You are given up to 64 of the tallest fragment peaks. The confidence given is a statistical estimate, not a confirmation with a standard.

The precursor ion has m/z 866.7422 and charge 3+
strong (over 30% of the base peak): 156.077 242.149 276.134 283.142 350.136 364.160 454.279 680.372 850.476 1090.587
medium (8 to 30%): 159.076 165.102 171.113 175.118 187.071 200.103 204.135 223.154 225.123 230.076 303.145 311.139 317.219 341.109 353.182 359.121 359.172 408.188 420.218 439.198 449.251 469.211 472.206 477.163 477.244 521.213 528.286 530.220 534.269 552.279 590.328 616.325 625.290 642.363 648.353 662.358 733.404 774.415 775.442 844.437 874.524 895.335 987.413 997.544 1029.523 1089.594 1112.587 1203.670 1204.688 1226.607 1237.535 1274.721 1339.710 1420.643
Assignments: y2 +GK (204.135) | y3 +I (317.219) | y4 +H (454.279) | y6 +PE (680.372) | y8 +GL (850.476) | y9 +F (997.544) | y11 +DN (1226.607) | y12 +L (1339.710) | b2 +GE (187.071) | b3 +Y (350.136) | y6-H2O (662.358) | y7-H2O (775.442) | a2 (159.076) | internal-QDD (359.121) | internal-PEH (364.160) | internal-YFQ (439.198) | internal-IQDD (472.206) | internal-LPEH (477.244) | internal-PEHIG (534.269) | internal-YFQI (552.279)
Candidate: GEYFQIQDDYLDNFGLPEHIGK, high, 90%
Share of listed intensity explained: 42%; Bonds covered: 10 of 21; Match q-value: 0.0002; From protein: Farnesyl pyrophosphate synthase (MMYC01_203639, A0A175W5H8); Protein positions: 228-249; Measured neutral mass: 2597.205 Da; Order not fixed by the main ion series: G1-E2, F4-Y10, D12-N13, G15-L16, P17-E18, G21-K22

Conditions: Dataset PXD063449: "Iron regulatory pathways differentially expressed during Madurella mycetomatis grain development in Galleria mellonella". The sample material stems from Madurella mycetomatis. Madurella mycetomatis grain formation was studied in a Galleria mellonella larval infection model by transcriptomics. Recorded for this sample: strain: MM55; material: mycelia; treatment: iron limitation; time: 7 days; medium: iron-deplete yeast nitrogen base with glucose and glutamine, pH 6.5; extract: SDS lysate, FASP tryptic digest. For digestion, trypsin was used. Acquisition details: instrument Q Exactive, fragmentation HCD.